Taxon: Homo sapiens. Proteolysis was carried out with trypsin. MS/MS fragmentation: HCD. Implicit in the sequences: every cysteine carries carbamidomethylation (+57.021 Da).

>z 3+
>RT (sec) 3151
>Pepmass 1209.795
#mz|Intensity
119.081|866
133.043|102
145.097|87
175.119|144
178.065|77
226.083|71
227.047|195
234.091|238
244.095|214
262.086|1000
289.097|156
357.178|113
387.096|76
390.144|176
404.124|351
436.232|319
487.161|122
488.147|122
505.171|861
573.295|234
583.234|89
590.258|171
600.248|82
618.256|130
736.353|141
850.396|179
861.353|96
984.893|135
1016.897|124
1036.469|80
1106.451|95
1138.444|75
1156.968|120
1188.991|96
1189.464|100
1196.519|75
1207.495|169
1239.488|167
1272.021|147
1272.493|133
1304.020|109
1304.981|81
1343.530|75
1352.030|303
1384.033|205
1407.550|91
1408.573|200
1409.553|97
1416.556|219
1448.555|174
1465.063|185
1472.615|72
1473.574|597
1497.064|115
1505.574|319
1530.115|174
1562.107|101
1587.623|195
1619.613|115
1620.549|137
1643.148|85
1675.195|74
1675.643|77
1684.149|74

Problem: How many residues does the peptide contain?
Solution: Number of residues: 28.

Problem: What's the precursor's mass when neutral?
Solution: (m/z − 1.00728) × 3 = 3626.363 Da.

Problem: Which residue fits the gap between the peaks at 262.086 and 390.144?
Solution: Subtraction gives 128.058, which matches the residue mass of glutamine (Q) (128.059).

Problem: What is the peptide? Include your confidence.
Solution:
1. TCQDINECETTNECREDEM(ox)CWNYHGGFR (0.99)

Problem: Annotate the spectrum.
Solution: 133.043: immonium C(cam) | 175.119: y1 | 234.091: a2 | 244.095: int(QD) | 262.086: b2 | 289.097: int(CQ) | 357.178: int(QDI) | 390.144: b3 | 404.124: int(CQD) | 436.232: y4 | 487.161: b4-H2O | 488.147: b4-NH3 | 505.171: b4 | 573.295: y5 | 590.258: a5 | 600.248: b5-H2O | 618.256: b5 | 736.353: y6 | 850.396: y7 | 861.353: b7 | 984.893: y15-CH4SO^2+ | 1016.897: y15^2+ | 1036.469: y8 | 1138.444: y17^2+ | 1196.519: y9 | 1207.495: y19-CH4SO^2+ | 1239.488: y19^2+ | 1304.020: y20^2+ | 1343.530: y10 | 1352.030: y21-CH4SO^2+ | 1384.033: y21^2+ | 1416.556: y22-CH4SO^2+ | 1448.555: y22^2+ | 1473.574: y23-CH4SO^2+ | 1497.064: y23-NH3^2+ | 1505.574: y23^2+ | 1530.115: y24-CH4SO^2+ | 1562.107: y24^2+ | 1587.623: y12 | 1619.613: y25^2+

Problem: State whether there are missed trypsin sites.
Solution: missed=1; after R15.

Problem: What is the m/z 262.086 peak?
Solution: m/z 262.086 = b2; the first 2 residues (TC), charge 1+.

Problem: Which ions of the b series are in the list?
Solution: b2, b3, b4, b5 and b7.